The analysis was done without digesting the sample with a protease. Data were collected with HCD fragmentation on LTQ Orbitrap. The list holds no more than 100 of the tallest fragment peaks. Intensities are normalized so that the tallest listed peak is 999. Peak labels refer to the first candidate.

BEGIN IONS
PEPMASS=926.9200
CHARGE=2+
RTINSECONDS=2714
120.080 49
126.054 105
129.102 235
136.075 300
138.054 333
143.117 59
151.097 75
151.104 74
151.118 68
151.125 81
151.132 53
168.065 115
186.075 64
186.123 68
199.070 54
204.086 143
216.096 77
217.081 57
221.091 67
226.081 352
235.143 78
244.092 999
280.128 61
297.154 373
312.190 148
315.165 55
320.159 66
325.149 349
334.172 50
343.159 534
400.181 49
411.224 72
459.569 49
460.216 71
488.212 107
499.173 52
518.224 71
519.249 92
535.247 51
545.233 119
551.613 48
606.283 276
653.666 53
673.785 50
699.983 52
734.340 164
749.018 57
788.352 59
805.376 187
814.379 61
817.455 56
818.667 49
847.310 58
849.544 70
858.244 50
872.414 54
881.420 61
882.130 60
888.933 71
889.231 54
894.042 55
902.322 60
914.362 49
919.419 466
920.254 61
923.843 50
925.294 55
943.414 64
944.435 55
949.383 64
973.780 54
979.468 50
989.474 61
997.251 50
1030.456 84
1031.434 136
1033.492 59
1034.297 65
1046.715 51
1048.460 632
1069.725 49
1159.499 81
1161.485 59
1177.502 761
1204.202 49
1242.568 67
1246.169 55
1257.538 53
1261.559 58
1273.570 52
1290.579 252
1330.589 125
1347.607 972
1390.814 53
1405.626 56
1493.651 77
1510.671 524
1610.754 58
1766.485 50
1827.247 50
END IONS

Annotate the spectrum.
519.249,y4
606.283,y5 +S
734.340,y6 +Q
919.419,y8 +NA
460.216,y8^2
1177.502,y10 +EE
1290.579,y11 +L
1347.607,y12 +G
1510.671,y13 +Y
244.092,b2 +EN
343.159,b3 +V
805.376,b7
1048.460,b9 +EN
217.081,y2-18
1159.499,y10-18
1273.570,y11-17
1330.589,y12-17
1493.651,y13-17
226.081,b2-18
325.149,b3-18
488.212,b4-18
545.233,b5-18
1031.434,b9-17
216.096,a2
315.165,a3
221.091,int YG
320.159,int VYG
334.172,int YGL
136.075,immonium Y

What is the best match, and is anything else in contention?
ENVYGLEENAQSRQES, probability 99%

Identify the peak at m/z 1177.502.
m/z 1177.502, ion y10, the last 10 residues (EENAQSRQES), charge 1+.